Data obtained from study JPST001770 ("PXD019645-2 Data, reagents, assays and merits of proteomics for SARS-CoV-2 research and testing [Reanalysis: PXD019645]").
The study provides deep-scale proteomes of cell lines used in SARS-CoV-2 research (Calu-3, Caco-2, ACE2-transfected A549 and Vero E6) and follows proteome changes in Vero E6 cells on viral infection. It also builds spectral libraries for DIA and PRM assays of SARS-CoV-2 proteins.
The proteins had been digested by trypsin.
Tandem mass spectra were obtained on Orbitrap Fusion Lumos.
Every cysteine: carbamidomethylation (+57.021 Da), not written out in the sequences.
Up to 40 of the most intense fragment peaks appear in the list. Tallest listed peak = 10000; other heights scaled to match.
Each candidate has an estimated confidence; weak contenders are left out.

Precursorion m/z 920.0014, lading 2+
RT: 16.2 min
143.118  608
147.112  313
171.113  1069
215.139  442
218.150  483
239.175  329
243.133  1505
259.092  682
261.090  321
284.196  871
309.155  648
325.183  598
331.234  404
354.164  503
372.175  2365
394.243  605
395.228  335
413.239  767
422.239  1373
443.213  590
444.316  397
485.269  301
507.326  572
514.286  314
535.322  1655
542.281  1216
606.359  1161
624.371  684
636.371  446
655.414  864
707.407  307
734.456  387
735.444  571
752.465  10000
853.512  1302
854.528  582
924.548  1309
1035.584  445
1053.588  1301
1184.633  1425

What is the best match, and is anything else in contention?
1) AVLEELMEATPPNLLAK (very high)

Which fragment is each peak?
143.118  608 a2
147.112  313 y1
171.113  1069 b2
215.139  442 int LE-CO
218.150  483 y2
239.175  329 unknown
243.133  1505 int LE
259.092  682 int EE
261.090  321 int ME
284.196  871 b3
309.155  648 int PPN
325.183  598 unknown
331.234  404 y3
354.164  503 int LEE-H2O
372.175  2365 int LEE
394.243  605 unknown
395.228  335 b4-H2O
413.239  767 b4
422.239  1373 int PPNL
443.213  590 unknown
444.316  397 y4
485.269  301 unknown
507.326  572 unknown
514.286  314 a5
535.322  1655 int PPNLL
542.281  1216 b5
606.359  1161 int PPNLLA
624.371  684 unknown
636.371  446 unknown
655.414  864 y6
707.407  307 unknown
734.456  387 unknown
735.444  571 y7-NH3
752.465  10000 y7
853.512  1302 y8
854.528  582 unknown
924.548  1309 y9
1035.584  445 y10-H2O
1053.588  1301 y10
1184.633  1425 y11

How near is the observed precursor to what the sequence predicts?
Error in ppm: +1.3 (calculated m/z 920.0002).

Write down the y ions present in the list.
y1, y2, y3, y4, y6, y7, y8, y9, y10 and y11.

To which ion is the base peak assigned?
Assignment for m/z 752.465: y7, i.e. the last 7 residues (PPNLLAK), charge 1+.